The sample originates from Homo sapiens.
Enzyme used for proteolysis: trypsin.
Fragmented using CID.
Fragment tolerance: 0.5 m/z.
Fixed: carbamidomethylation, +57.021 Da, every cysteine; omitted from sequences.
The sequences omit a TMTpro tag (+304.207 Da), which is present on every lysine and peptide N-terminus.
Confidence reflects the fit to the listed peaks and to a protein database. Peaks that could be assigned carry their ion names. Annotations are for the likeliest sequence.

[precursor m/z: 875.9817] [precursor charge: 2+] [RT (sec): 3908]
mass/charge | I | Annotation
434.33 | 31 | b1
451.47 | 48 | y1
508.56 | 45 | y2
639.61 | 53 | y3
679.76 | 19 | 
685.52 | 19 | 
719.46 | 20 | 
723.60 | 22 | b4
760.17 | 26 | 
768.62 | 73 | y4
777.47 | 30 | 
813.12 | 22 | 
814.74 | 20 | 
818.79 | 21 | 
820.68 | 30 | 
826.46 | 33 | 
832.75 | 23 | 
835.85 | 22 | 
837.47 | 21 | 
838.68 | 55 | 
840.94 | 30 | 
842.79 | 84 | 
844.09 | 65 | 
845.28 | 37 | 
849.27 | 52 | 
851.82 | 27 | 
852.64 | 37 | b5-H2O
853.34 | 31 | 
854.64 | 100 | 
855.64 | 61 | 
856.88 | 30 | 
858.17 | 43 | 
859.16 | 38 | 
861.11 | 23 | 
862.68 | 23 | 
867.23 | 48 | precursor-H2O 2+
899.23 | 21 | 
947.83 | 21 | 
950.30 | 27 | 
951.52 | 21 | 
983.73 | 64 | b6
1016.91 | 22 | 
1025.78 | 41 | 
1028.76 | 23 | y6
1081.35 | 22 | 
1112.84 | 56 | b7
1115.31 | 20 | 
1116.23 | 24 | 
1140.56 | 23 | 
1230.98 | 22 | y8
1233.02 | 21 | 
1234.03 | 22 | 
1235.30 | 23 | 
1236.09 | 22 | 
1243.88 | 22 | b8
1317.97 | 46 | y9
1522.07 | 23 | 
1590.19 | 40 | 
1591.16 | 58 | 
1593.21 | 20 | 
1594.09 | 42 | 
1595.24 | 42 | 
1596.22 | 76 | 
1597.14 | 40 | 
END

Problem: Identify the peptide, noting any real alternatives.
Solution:
1. ESTTFIEMGK (very strong)

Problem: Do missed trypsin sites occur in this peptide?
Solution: No missed cleavages.

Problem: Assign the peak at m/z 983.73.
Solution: The ion observed at m/z 983.73 is b6. It represents the first 6 residues (ESTTFI), charge 1+.

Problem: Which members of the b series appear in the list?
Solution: b1, b4, b6, b7 and b8.